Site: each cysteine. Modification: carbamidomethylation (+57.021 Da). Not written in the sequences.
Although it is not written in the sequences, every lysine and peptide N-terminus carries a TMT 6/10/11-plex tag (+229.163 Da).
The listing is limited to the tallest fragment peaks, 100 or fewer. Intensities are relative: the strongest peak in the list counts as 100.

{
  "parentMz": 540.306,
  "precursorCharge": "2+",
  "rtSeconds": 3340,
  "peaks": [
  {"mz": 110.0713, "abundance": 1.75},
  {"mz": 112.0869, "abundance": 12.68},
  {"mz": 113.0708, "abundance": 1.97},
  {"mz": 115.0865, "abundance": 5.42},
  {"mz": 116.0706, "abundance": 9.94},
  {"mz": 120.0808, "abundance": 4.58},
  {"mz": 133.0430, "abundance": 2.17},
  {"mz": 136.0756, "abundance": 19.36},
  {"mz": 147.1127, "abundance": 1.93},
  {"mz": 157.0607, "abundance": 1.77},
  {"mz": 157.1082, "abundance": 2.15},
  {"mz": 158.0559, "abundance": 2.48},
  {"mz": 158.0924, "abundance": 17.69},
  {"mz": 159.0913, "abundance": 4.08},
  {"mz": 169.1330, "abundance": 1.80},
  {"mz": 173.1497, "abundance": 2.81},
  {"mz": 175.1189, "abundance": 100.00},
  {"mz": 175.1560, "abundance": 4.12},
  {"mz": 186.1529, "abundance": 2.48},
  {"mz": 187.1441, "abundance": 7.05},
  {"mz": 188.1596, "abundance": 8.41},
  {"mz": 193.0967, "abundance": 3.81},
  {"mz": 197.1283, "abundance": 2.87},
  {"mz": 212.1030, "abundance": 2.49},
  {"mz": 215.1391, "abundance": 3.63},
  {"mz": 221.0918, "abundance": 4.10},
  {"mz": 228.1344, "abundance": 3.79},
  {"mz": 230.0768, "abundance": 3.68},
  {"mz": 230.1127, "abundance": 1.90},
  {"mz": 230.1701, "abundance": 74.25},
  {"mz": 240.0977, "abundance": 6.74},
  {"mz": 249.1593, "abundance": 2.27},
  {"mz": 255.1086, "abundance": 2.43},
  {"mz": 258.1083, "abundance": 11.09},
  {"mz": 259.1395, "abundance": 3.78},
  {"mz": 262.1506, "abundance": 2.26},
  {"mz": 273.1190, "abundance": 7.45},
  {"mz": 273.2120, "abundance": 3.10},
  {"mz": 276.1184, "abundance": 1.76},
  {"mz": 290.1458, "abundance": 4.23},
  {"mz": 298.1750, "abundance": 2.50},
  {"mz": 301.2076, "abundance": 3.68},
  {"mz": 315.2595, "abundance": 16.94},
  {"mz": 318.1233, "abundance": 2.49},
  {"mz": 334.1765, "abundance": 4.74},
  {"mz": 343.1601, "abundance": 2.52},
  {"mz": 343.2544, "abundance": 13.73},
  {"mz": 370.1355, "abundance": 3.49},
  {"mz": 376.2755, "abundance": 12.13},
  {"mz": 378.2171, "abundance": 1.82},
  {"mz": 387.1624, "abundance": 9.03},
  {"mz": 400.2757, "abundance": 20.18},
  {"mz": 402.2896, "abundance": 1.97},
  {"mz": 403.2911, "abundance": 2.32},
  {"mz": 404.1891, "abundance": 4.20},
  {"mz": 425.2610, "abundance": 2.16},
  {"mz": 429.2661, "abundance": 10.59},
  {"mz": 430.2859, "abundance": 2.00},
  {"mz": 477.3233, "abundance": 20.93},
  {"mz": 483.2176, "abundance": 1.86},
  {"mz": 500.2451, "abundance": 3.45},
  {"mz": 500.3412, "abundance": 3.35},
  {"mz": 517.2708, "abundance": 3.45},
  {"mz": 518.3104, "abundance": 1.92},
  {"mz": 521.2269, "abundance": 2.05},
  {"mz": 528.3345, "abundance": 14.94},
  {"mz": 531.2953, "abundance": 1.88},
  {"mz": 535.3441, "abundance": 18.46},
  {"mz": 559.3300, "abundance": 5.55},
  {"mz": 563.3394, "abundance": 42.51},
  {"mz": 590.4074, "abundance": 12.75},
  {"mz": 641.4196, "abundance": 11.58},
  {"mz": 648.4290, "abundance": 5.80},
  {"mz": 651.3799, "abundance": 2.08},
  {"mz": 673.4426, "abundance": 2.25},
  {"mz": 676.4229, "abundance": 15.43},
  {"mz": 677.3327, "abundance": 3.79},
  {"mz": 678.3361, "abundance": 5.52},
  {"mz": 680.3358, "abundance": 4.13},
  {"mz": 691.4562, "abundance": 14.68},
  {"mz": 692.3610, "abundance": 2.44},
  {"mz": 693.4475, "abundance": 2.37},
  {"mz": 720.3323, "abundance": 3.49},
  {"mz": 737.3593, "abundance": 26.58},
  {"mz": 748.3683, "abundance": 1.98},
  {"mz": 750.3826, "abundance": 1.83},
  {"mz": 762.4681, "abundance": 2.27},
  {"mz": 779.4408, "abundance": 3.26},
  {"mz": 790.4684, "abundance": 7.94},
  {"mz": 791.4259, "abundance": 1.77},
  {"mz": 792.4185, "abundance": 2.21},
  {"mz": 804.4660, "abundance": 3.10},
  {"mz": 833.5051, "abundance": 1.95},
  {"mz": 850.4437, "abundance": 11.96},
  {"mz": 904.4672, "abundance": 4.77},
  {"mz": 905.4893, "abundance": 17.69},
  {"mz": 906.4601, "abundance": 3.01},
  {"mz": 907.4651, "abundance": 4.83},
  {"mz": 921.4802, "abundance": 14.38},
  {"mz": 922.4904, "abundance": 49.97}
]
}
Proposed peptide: IGYLNDR
Chance of being right: 99%
Modified residues: only the fixed ones
Calculated mass: 1078.5974 Da
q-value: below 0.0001
Observed mass: 1078.597 Da
Order taken from the database: none
Marked peaks: 112.0869 Imm-R-NH3, 136.0756 Imm-Y, 157.1082 y1-H2O, 158.0924 y1-NH3, 175.1189 y1, 193.0967 internal GY-CO, 221.0918 internal GY, 228.1344 internal LN, 230.0768 internal ND, 230.1701 tag ion, 259.1395 y4++, 273.1190 y2-NH3, 290.1458 y2, 315.2595 a1, 334.1765 internal GYL, 343.1601 internal LND, 343.2544 b1, 387.1624 y3-NH3, 400.2757 b2, 404.1891 y3, 500.2451 y4-NH3, 517.2708 y4, 531.2953 precursor-H2O++, 535.3441 a3, 563.3394 b3, 648.4290 a4, 676.4229 b4, 680.3358 y5, 720.3323 y6-NH3, 737.3593 y6, 762.4681 a5, 790.4684 b5, 905.4893 b6

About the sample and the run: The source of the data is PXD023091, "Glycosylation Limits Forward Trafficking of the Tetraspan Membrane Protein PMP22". The biological material was derived from Homo sapiens. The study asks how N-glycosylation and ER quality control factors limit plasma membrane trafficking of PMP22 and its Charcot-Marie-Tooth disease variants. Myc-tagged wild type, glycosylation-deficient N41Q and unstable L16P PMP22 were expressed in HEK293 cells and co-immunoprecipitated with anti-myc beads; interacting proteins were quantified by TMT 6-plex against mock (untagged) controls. The sample: strain: HEK293; material: cell lysate; treatment: anti-myc co-immunoprecipitation (PMP22 bait); extract: anti-myc immunoprecipitate; method: TMT 6-plex, MudPIT LC-MS/MS. The peptides result from digestion with trypsin. Tandem mass spectra were obtained by HCD.